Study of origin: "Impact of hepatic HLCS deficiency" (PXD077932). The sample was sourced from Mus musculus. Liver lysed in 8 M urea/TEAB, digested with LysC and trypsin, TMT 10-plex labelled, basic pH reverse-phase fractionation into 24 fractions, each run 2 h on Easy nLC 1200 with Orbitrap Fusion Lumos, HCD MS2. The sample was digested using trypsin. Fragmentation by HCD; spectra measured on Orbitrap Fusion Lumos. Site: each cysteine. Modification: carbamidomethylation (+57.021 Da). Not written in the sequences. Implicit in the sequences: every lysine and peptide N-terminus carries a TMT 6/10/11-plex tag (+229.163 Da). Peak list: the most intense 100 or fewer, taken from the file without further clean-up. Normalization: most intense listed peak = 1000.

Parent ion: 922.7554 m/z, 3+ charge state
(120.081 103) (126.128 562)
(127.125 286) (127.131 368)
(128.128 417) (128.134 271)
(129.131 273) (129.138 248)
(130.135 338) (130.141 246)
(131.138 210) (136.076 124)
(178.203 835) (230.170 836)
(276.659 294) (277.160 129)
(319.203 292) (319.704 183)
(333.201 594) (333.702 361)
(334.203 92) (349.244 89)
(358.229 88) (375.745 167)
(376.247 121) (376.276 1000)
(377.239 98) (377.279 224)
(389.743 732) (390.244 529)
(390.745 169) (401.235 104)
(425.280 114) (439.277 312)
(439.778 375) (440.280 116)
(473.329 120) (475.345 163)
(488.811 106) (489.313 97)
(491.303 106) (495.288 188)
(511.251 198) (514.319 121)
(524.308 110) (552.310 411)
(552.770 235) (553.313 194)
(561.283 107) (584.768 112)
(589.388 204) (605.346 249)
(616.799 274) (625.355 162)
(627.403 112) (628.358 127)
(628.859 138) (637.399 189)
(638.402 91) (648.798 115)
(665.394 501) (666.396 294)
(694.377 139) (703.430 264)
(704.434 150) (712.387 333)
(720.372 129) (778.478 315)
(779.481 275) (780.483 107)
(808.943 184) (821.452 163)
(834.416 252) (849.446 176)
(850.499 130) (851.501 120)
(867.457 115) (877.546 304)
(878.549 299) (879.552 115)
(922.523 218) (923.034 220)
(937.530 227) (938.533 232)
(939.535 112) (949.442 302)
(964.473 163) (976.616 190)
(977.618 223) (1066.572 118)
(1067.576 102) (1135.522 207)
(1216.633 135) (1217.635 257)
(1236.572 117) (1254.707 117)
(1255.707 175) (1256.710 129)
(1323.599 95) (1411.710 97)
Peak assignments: 376.276 -> y1 +K, 491.303 -> y2 +D, 605.346 -> y3 +N, 720.372 -> y4 +D, 834.416 -> y5 +N, 949.442 -> y6 +D, 1135.522 -> y7 +W, 1236.572 -> y8 +T, 1323.599 -> y9 +S, 377.239 -> b1 +F, 524.308 -> b2 +F, 625.355 -> b3 +T, 712.387 -> b4 +S, 849.446 -> b5 +H, 964.473 -> b6 +N(deam), 511.251 -> b7^2+ +G, 584.768 -> b8^2+ +M(ox), 648.798 -> b9^2+ +Q, 694.377 -> b4-H2O, 349.244 -> a1, 821.452 -> a5, 120.081 -> imm F, 230.170 -> whole tag, 126.128 -> reporter ion, 127.125 -> reporter ion, 127.131 -> reporter ion, 128.128 -> reporter ion, 128.134 -> reporter ion, 129.131 -> reporter ion, 129.138 -> reporter ion, 130.135 -> reporter ion, 130.141 -> reporter ion, 131.138 -> reporter ion, 377.279 -> y1 isotope
Best hit: FFTSHN(deam)GM(ox)QFSTWDNDNDK
Confidence: confident, 99%
Not ruled out: none
Elemental formula: C116[13C]8H174N28[15N]2O40S; Precursor mass error: +0.4 ppm; Share of listed intensity explained: 38%; Species: Mus musculus; Precursor neutral mass: 2765.244 Da